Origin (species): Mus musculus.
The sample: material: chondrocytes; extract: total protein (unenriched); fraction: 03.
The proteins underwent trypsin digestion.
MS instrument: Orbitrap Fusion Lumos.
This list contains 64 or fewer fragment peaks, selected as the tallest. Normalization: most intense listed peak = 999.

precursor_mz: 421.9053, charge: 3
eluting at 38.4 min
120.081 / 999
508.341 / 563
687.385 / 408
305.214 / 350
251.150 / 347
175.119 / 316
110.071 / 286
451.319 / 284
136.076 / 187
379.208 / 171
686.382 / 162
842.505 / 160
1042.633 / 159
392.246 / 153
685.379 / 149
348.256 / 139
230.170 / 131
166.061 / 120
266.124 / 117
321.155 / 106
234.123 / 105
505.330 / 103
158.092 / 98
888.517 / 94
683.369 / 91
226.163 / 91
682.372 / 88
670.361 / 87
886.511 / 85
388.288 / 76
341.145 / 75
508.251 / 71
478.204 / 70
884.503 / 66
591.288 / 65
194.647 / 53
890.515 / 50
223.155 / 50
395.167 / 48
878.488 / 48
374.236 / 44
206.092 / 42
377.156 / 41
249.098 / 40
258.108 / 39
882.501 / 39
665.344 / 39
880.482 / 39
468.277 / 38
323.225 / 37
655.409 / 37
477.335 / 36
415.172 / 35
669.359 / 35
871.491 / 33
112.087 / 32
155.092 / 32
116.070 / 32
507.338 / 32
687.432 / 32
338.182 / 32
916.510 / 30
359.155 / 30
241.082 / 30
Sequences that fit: {"IHQETFGK(+304.21)": "99%"}
Formula: C51[13C]7H91N13[15N]2O16
Precursor error: -0.2 ppm
Source protein: Splicing factor 3B subunit 3 (Sf3b3, Q921M3)
Residues: 102-109
Species: Mus musculus
Observed mass: 1262.694 Da
Residues the ladder does not order: I1-H2
Fragment ions: 110.071: imm H, 120.081: imm F, 223.155: a2, 226.163: y1²⁺, 251.150: b2, 305.214: tag ion, 341.145: int QET-H2O, 359.155: int QET, 377.156: int HQE-H2O, 379.208: b3, 395.167: int HQE, 451.319: y1, 508.251: b4, 508.341: y2, 591.288: b5-H2O, 655.409: y3